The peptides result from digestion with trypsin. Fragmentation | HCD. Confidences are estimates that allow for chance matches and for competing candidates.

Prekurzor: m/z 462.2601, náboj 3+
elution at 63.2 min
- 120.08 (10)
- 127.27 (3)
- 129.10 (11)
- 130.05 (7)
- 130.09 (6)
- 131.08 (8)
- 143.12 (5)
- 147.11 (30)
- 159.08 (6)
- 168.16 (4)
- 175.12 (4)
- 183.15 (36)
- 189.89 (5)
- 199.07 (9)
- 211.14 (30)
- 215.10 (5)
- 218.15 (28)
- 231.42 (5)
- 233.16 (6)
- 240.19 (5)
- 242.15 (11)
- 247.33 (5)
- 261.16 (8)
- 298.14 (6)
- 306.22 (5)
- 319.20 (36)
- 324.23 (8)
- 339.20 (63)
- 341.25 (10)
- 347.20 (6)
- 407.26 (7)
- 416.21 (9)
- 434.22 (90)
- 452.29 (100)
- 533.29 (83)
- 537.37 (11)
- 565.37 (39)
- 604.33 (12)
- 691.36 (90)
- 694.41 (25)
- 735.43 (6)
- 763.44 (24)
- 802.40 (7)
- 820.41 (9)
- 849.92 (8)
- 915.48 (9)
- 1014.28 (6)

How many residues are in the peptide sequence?
Length: 13 residues.

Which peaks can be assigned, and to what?
y1 at 147.11 | y2 at 218.15 | y3 at 319.20 | y4 at 434.22 | y5 at 533.29 | y6 at 604.33 | y7 at 691.36 | y8 at 820.41 | b2 at 211.14 | b3 at 324.23 | b4 at 452.29 | b5 at 565.37 | b6 at 694.41 | y1-H2O at 129.10 | y1-NH3 at 130.09 | y4-H2O at 416.21 | y8-H2O at 802.40 | y9-H2O at 915.48 | b3-H2O at 306.22 | b7-H2O at 763.44 | a2 at 183.15 | a5 at 537.37 | internal-SA-CO at 131.08 | internal-SA at 159.08 | internal-VD at 215.10 | internal-IQ at 242.15 | internal-PIQ at 339.20

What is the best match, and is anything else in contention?
LPIQLESAVDTAK
Conf.: confident

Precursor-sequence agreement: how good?
A theoretical m/z of 462.2609 puts the error at -1.8 ppm.

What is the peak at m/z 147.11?
Ion y1 is the peak at m/z 147.11: the last residue (K), charge 1+.

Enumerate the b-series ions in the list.
b2, b3, b4, b5 and b6.

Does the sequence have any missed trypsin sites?
There are none.